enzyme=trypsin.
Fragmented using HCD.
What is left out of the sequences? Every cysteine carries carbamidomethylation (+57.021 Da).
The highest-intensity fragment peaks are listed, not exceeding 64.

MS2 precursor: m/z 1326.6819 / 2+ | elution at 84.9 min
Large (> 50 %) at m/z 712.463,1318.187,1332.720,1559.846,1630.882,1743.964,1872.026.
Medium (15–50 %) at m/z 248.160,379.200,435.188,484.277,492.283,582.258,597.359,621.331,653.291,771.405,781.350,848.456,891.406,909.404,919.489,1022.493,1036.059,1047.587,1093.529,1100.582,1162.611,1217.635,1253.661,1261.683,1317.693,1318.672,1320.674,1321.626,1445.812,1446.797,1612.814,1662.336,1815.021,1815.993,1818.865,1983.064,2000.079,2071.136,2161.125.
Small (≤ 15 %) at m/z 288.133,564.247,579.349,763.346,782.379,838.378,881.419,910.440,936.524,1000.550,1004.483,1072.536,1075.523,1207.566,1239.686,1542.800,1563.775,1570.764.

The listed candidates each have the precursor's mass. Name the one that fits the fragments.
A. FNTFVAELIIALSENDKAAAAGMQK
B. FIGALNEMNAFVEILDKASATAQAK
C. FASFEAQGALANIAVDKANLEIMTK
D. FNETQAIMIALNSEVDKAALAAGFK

C
Matched b and y ions per candidate: 1 for A, 1 for B, 33 for C and 1 for D.

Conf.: 99%
Marked peaks:
248.160 y2
288.133 b3-H2O
379.200 y3
435.188 ASFE internal
492.283 y4
564.247 b5-H2O
582.258 b5
621.331 y5
653.291 b6
763.346 b7-H2O
781.350 b7
838.378 b8
848.456 y7
881.419 a9
891.406 b9-H2O
909.404 b9
919.489 y8
936.524 y18²⁺
1000.550 y19²⁺
1004.483 b10-H2O
1022.493 b10
1036.059 y20²⁺
1047.587 y9
1072.536 b21-NH3²⁺
1075.523 b11-H2O
1093.529 b11
1100.582 y21²⁺
1162.611 y10
1207.566 b12
1217.635 y23²⁺
1261.683 y11
1317.693 parent-H2O²⁺
1318.187 parent-NH3²⁺
1320.674 b13
1332.720 y12
1445.812 y13
1542.800 y14-NH3
1559.846 y14
1630.882 y15
1743.964 y16
1815.021 y17
1872.026 y18
1983.064 y19-NH3
2000.079 y19
2071.136 y20
2161.125 b21